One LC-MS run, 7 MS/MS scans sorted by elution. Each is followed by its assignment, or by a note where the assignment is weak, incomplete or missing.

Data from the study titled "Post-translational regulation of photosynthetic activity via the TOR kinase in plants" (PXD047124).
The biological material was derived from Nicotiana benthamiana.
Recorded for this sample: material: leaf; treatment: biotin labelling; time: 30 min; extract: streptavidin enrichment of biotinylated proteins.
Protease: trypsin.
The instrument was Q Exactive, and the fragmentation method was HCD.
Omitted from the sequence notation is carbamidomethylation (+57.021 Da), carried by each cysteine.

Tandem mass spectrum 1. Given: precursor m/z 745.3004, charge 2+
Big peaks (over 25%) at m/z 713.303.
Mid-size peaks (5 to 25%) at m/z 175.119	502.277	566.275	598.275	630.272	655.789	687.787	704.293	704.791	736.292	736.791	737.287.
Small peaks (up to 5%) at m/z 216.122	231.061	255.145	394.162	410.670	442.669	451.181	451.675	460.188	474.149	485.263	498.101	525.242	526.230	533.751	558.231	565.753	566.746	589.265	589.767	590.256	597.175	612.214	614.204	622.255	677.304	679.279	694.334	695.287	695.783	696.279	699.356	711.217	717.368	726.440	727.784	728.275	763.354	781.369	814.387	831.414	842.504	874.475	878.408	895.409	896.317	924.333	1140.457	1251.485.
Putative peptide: no reliable match

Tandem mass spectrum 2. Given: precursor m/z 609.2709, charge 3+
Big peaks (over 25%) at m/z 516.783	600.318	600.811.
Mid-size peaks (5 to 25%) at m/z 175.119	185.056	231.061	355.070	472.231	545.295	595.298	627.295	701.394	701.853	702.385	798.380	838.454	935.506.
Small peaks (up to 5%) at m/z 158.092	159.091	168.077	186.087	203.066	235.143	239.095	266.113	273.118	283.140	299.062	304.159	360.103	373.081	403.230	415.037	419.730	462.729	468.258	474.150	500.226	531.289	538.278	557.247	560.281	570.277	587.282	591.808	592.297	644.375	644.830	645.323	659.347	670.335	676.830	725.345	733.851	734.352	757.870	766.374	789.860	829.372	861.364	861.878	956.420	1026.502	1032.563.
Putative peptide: DDENVNSQPFM[+15.9949]RW[+15.9949]R
P(correct): 0.30
Could also be: none
Marked peaks:
y1-NH3 158.092
Imm-W 159.091
y1 175.119
a2 203.066
b2 231.061
b3 360.103
y6²⁺ 462.729
b4 474.150
y8-CH4SO²⁺ 538.278
y8²⁺ 570.277
y9-CH4SO²⁺ 595.298
y9²⁺ 627.295
y10-CH4SO²⁺ 644.830
y10²⁺ 676.830
y11-CH4SO²⁺ 701.853
y11-NH3²⁺ 725.345
y11²⁺ 733.851
y11²⁺+i 734.352
y12-CH4SO²⁺ 766.374
y12-NH3²⁺ 789.860
y12²⁺ 798.380

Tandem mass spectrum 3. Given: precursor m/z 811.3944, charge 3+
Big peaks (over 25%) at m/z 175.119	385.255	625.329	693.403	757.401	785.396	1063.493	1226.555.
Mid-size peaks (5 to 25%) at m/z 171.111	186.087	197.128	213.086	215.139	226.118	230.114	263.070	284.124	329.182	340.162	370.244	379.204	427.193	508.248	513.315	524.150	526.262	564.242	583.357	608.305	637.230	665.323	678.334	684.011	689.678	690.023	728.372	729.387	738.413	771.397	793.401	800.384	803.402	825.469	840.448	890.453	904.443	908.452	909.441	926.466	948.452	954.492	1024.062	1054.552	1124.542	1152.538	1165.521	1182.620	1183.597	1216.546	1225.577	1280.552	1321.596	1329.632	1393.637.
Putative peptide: ETAPQNSVVIIDMNM[+31.9898]PM[+15.9949]QPLR
P(correct): 0.30
Could also be: ETAPQNSVVIIDM[+31.9898]NMPM[+15.9949]QPLR (0.10)
Marked peaks for the leading candidate:
y1 175.119
b2-H2O 213.086
b3-H2O 284.124
int PQN 340.162
y6²⁺ 379.204
y3 385.255
int PQNS 427.193
y4 513.315
int DMNM[+31.9898] 524.150
int PQNSV 526.262
int PQNSVV 625.329
y6-CH4SO 693.403
y6 757.401
y13-CH4SO²⁺ 771.397
y13²⁺ 803.402
b9-H2O 908.452
b9-NH3 909.441
b9 926.466
y9 1165.521
y10-CH4SO 1216.546
y10 1280.552
y11-CH4SO 1329.632
y11 1393.637

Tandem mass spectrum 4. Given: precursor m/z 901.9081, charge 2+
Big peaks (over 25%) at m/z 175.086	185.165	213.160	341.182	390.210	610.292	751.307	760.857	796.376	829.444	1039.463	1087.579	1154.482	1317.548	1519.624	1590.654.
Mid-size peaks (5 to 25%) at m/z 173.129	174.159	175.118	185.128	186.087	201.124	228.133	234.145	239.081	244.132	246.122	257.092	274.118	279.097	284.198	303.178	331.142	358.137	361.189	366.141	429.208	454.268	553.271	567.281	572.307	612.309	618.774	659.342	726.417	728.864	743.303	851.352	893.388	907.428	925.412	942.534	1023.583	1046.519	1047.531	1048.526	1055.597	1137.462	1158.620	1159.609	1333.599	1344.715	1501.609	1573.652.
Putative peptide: LVSWYDNEWGYSNR[+14.0157]
P(correct): 0.45
Could also be: none
Marked peaks:
a2 185.165
b2 213.160
int SW-CO 246.122
int SW 274.118
int YD 279.097
y2 303.178
y3 390.210
y4 553.271
y5 610.292
y11-H2O²⁺ 743.303
y6 796.376
prec-NH3²⁺ 893.388
y7 925.412
y8 1039.463
y9-NH3 1137.462
y9 1154.482
y10 1317.548
y12-NH3 1573.652
y12 1590.654

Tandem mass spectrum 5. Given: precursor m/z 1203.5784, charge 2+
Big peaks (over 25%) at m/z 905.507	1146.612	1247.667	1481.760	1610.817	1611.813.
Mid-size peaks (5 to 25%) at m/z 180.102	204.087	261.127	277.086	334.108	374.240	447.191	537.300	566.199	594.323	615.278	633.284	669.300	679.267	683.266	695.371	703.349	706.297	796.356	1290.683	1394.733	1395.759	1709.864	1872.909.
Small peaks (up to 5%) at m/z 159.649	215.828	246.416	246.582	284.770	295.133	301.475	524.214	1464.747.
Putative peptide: KMEGSYVESFTPGSPITGYGVAK via the M+1 peak
P(correct): 0.90
Could also be: none
Modifications: none
Backbone bonds with an ion: 12 of 22
Marked peaks:
y4 374.240
y5 537.300
y6 594.323
b6-NH3 679.267
y7 695.371
y9 905.507
y12 1146.612
y13 1247.667
y14 1394.733
y15-NH3 1464.747
y15 1481.760
y16 1610.817
y16+i 1611.813
y17 1709.864
y18 1872.909

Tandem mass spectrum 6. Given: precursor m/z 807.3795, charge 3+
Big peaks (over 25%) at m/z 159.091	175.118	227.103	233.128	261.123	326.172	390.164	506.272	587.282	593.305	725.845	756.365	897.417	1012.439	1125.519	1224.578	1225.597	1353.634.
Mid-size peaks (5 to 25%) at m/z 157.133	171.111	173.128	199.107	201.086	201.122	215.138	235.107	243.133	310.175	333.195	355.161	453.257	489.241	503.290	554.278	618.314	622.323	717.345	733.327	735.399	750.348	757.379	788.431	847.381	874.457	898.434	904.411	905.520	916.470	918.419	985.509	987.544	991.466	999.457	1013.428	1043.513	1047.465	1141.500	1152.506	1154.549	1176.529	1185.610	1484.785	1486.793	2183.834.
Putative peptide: LPEPANLVAYAESCM[+15.9949]YSPAYR via the M+2 peak
P(correct): 0.90
Could also be: none
Modifications: oxidation on M15
Backbone bonds with an ion: 7 of 20
Marked peaks:
y1 175.118
y4-NH3 489.241
y4 506.272
y5 593.305
b6 622.323
b7 735.399
y6 756.365
b9 905.520

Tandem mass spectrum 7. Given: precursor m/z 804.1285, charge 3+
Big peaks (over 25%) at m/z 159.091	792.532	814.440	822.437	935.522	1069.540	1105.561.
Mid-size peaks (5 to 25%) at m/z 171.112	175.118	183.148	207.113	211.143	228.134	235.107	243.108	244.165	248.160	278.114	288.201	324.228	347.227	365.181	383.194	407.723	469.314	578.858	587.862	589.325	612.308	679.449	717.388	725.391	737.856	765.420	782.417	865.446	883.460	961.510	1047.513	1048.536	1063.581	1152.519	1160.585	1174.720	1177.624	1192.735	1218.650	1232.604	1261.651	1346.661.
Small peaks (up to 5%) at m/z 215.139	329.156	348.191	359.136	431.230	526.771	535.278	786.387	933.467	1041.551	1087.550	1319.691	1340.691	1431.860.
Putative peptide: KLNLPILPTTTIGSFPQTAELR
P(correct): 0.75
Could also be: none
Marked peaks:
int IG 171.112
y1 175.118
int LP-CO 183.148
int SF-CO 207.113
int LP 211.143
int TI 215.139
int LN 228.134
int SF 235.107
y2 288.201
int LPI 324.228
y7²⁺ 407.723
b4 469.314
b11-H2O²⁺ 587.862
y5 589.325
b6 679.449
y6 717.388
b7 792.532
y7 814.440
y8 961.510
y9 1048.536
y10-H2O 1087.550
y10 1105.561
b11-H2O 1174.720
b11 1192.735
y11 1218.650
y12 1319.691
b14-H2O 1431.860